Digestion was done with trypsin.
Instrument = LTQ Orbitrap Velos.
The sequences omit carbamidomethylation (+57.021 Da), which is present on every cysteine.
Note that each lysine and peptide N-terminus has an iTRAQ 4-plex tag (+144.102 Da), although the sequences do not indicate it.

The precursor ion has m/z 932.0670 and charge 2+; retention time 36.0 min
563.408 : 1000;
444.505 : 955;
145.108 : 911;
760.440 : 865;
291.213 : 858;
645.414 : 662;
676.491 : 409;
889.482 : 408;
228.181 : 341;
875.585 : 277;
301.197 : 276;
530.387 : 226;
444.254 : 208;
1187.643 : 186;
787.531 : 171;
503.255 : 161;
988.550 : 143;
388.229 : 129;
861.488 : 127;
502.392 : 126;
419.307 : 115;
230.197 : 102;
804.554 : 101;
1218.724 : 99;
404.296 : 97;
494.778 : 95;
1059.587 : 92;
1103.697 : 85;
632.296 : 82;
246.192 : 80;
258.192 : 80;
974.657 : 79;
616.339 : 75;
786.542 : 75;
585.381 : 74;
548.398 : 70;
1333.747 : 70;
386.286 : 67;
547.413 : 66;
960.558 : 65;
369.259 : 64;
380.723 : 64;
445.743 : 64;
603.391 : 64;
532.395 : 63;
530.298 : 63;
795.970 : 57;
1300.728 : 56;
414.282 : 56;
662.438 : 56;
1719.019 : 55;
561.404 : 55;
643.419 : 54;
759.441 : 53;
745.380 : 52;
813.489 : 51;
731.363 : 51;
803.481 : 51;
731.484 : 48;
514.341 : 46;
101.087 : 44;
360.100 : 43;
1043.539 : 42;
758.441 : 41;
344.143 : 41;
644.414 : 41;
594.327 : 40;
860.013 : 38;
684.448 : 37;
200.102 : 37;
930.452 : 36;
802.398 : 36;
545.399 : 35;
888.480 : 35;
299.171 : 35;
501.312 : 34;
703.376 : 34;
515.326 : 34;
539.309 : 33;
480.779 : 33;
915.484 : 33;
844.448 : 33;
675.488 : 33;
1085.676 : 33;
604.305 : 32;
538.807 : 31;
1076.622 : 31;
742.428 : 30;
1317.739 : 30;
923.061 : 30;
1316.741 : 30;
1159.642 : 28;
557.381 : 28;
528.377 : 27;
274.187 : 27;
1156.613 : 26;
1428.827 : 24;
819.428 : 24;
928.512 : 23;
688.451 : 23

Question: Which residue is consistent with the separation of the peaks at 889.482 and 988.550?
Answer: The two peaks differ by 99.068; this matches valine (V), residue mass 99.068.

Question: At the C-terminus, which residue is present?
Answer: Lysine, i.e. K.

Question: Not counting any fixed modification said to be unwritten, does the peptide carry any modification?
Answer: Nope.

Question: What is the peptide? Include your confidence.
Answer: LKDDEVAQLKK
Posterior probability: 99%

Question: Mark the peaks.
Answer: {"y1": 291.213, "y2": 563.408, "y3": 676.491, "y4": 804.554, "y5": 875.585, "y6": 974.657, "y7": 1103.697, "y8": 1218.724, "y9": 1333.747, "y10^2+": 803.481, "b1": 258.192, "b2": 530.387, "b3": 645.414, "b4": 760.440, "b5": 889.482, "b6": 988.550, "b6^2+": 494.778, "b7": 1059.587, "b7^2+": 530.298, "b8": 1187.643, "b8^2+": 594.327, "b9": 1300.728, "y1-NH3": 274.187, "y2-H2O": 545.399, "y4-H2O": 786.542, "y4-NH3": 787.531, "b4-H2O": 742.428, "a1": 230.197, "a2": 502.392, "a5": 861.488, "a6": 960.558, "a8": 1159.642, "parent-H2O^2+": 923.061, "internal AQ": 200.102, "internal VAQ": 299.171, "internal DEV": 344.143, "internal DDE": 360.100, "internal LK": 386.286, "internal KD": 388.229, "internal KDD": 503.255, "internal QLK": 514.341, "internal AQLK": 585.381, "internal KDDE": 632.296, "intact tag": 145.108}

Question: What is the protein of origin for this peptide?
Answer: L-lactate dehydrogenase B chain (LDHB, P07195), residues 309 to 319.